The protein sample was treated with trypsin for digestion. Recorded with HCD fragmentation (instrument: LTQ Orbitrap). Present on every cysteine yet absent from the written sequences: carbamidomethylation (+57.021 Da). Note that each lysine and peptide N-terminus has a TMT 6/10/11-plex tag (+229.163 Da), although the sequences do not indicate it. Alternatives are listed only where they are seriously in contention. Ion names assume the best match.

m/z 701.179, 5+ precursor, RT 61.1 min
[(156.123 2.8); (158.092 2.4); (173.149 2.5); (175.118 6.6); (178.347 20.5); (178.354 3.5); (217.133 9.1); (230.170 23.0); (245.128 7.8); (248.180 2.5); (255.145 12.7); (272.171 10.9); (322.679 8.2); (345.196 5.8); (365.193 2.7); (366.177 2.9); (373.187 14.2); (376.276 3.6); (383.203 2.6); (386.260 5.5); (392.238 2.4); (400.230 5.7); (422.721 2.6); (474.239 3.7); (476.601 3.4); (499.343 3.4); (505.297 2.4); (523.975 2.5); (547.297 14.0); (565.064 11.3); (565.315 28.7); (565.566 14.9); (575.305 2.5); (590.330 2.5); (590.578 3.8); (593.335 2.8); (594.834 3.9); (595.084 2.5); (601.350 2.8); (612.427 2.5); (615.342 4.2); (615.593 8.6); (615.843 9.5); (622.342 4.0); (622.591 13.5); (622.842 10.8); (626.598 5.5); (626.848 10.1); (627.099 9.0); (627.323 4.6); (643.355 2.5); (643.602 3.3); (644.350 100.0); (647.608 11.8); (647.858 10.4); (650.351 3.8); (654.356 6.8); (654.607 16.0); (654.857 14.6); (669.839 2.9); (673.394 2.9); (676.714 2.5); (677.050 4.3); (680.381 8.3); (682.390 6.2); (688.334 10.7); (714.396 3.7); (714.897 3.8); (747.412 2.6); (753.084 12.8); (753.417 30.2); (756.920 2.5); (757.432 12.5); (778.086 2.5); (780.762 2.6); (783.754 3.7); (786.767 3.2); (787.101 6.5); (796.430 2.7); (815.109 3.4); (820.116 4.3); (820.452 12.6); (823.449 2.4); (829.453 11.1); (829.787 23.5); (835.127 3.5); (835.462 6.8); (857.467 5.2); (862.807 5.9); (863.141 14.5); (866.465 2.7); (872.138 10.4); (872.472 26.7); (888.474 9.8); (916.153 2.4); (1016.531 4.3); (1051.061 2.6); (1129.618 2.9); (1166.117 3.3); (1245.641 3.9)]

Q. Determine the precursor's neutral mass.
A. 3500.859 Da, calculated as (m/z − 1.00728) × 5.

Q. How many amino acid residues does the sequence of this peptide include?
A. Number of residues: 23.

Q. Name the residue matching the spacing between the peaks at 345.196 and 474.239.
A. The step is 129.043; glutamate (E) has residue mass 129.043 and matches it.

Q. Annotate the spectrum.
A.
m/z 175.118: y1
m/z 272.171: y2
m/z 400.230: y3
m/z 547.297: y4
m/z 644.350: y5
m/z 322.679: y5++
m/z 757.432: y6
m/z 888.474: y7
m/z 1016.531: y8
m/z 1245.641: y10
m/z 345.196: b1
m/z 474.239: b2
m/z 688.334: b4
m/z 422.721: b5++
m/z 601.350: b6++
m/z 714.396: b8++
m/z 476.601: b8+++
m/z 682.390: b11+++
m/z 753.084: b13+++
m/z 786.767: b14+++
m/z 829.453: b15+++
m/z 872.138: b16+++
m/z 158.092: y1-NH3
m/z 255.145: y2-NH3
m/z 383.203: y3-NH3
m/z 627.323: y5-NH3
m/z 373.187: internal-QMI
m/z 230.170: cleaved tag
m/z 714.897: b8++ 13C
m/z 753.417: b13+++ 13C
m/z 787.101: b14+++ 13C
m/z 829.787: b15+++ 13C
m/z 872.472: b16+++ 13C

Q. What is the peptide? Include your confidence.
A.
1. DEVDRKPEYPKPDTQQMIPFQPR | 0.99

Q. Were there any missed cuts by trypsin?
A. Yes; the enzyme missed 1, after R5.

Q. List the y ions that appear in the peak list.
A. y1, y2, y3, y4, y5, y6, y7, y8 and y10.

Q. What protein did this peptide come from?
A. Cleavage stimulation factor subunit 3 (CSTF3, Q12996, Homo sapiens), residues 573 to 595; number of other genes with the same peptide: 2.

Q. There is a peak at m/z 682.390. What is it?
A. The identity of the m/z 682.390 peak is b11+++: the first 11 residues (DEVDRKPEYPK), charge 3+.